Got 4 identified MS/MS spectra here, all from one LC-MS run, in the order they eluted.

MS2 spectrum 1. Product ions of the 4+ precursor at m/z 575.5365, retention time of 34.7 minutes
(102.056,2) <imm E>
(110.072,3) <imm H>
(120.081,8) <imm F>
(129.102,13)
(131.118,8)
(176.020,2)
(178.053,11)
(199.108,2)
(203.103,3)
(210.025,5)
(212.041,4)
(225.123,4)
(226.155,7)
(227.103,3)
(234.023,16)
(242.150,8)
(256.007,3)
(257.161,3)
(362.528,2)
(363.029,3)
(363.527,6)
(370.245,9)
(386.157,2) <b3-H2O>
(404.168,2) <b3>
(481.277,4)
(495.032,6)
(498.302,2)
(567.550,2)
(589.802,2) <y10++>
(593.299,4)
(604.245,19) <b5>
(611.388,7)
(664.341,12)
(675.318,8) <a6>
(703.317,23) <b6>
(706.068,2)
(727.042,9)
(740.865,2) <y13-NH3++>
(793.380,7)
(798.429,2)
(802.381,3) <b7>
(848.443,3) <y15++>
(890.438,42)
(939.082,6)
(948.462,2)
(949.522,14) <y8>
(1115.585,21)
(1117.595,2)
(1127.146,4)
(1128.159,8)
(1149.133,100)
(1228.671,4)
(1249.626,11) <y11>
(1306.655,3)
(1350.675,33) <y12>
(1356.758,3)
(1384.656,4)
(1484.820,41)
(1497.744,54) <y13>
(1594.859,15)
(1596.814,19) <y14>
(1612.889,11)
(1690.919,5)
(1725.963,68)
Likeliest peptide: HEHAEVVFTANDSGPRRYTI, probable
Elemental formula: C100H151N31O32
Precursor error: +1.2 ppm
Measured neutral mass: 2298.117 Da

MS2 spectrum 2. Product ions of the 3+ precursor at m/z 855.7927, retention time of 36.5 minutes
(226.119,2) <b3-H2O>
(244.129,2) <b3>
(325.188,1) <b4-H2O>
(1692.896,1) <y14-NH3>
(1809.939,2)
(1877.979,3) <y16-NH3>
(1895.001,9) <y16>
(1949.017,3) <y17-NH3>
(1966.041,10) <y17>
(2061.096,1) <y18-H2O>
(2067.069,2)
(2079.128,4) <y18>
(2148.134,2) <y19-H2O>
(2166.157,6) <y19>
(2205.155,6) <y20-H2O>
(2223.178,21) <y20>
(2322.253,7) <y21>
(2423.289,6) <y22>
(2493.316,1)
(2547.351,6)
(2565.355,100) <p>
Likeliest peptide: AATVGSLAGQPLQERAQAWGERLR, probable
Elemental formula: C110H181N37O34
Precursor error: -0.3 ppm
Measured neutral mass: 2564.356 Da

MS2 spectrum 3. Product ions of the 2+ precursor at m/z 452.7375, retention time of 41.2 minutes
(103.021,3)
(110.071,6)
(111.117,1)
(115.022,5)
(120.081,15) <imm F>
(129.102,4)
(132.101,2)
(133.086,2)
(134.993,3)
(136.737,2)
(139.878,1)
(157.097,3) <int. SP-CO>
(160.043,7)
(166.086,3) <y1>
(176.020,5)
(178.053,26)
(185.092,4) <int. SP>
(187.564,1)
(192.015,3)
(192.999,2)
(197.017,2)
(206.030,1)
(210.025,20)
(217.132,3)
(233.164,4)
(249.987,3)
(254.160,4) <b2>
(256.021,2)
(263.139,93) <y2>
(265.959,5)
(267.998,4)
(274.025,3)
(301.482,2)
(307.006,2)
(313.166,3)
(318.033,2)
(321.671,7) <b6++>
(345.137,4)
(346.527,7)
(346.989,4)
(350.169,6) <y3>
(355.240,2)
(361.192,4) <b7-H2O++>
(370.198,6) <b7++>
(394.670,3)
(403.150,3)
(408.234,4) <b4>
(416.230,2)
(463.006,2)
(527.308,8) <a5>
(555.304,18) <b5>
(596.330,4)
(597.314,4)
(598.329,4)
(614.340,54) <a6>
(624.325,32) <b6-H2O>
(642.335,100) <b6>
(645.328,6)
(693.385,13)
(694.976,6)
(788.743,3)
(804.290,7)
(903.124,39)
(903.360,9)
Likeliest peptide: RPPGFSPF, probable
Elemental formula: C44H61N11O10
Precursor error: +0.2 ppm
Measured neutral mass: 903.460 Da

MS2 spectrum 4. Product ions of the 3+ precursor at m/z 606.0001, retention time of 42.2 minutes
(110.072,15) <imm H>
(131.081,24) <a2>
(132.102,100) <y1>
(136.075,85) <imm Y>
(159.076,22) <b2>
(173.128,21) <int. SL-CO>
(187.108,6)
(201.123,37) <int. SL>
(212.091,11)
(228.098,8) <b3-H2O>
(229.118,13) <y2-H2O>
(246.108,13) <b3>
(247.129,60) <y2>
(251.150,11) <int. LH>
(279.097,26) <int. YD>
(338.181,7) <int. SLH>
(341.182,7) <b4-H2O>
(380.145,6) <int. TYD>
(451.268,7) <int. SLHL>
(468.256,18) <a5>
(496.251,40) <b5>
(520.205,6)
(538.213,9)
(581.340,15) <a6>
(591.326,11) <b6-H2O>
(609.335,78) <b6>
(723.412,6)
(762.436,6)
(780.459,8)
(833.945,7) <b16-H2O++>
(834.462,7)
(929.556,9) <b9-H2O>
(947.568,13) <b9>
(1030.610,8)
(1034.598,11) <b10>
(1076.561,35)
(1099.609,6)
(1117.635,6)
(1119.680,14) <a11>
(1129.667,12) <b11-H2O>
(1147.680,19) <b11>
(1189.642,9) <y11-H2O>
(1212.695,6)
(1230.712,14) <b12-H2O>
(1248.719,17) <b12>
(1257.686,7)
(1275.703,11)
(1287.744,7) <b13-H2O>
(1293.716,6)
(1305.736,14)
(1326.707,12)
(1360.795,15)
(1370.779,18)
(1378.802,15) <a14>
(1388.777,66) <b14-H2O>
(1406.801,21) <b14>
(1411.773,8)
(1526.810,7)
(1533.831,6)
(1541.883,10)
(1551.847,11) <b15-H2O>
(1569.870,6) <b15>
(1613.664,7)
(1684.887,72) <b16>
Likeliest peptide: SASLHLPKLSITGTYDL, secure
Elemental formula: C82H134N20O26
Precursor error: +0.4 ppm
Measured neutral mass: 1814.978 Da

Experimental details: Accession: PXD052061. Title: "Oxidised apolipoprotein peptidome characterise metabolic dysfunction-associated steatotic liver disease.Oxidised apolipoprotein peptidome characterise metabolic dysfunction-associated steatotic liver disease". Species sampled: Homo sapiens. Serum from patients with biopsy-confirmed metabolic dysfunction-associated steatotic liver disease (MASLD) and matched healthy controls was profiled by untargeted low molecular weight proteomics and peptidomics. The goal was to find circulating peptides, especially oxidised apolipoprotein fragments, that distinguish MASLD from controls and relate to disease stage and metabolic features. Conditions of this sample: material: serum. Which protease was used? None; the peptides were measured undigested. These spectra were measured on Q Exactive.